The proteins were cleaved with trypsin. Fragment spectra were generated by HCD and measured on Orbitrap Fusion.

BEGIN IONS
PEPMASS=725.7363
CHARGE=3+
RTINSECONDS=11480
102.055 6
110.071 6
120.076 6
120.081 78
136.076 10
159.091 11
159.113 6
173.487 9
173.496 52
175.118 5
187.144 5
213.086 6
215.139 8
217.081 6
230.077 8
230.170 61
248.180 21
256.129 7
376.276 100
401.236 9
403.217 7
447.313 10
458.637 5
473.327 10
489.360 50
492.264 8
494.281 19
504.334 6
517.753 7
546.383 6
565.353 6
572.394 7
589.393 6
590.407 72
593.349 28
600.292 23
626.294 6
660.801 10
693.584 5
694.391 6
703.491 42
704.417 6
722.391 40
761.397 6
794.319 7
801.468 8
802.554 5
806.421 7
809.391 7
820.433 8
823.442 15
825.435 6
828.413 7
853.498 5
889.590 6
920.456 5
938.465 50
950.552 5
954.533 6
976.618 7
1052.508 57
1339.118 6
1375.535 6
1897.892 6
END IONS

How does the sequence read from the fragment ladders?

Precursor m/z = 725.7363, charge = 3+, neutral mass = 2174.187 Da.

From the C-terminus, the y series, with water plus one proton (19.018) as its origin:
y1 376.276: +357.258 = K(+229.16)
y2 489.360: +113.084 = L/I
y3 590.407: +101.047 = T
y4 703.491: +113.084 = L/I
y5 802.554: +99.063 = V
y6 889.590: +87.036 = S
y7 976.618: +87.028 = S
How far from the last y ion to MH+? 1198.58 = residues not identified by this step

b ions in order from the N-terminus, measured from a proton (1.007):
b2 494.281: +493.274 = a gap, perhaps T + Y, after taking off the terminal +229.16
b3 593.349: +99.068 = V
b4 722.391: +129.042 = E
b5 823.442: +101.051 = T
b6 938.465: +115.023 = D
b7 1052.508: +114.043 = N

b 1052.508 plus y 976.618 differs from the neutral mass plus two protons by 147.08 = F

Together the steps give <493.274>VETDNFSSVLTLK[+229.1629], with each open stretch written as its mass. Read L as L or I.

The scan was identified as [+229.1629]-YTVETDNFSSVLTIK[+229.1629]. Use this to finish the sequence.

The gap of 493.274 is [+229.1629]-YT, calculated 493.274.
Whole peptide: calculated 2174.188 Da, measured 2174.187.

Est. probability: 99%
Assignments:
Imm-E	102.055
Imm-F	120.081
Imm-Y	136.076
internal LT-CO	187.144
internal LT	215.139
internal TD	217.081
internal DN	230.077
tag ion	230.170
y1	376.276
y2	489.360
b2	494.281
a3	565.353
y3-H2O	572.394
y3	590.407
b3	593.349
y4	703.491
b4	722.391
y5	802.554
b5	823.442
y6	889.590
b6-H2O	920.456
b6	938.465
y7	976.618
b7	1052.508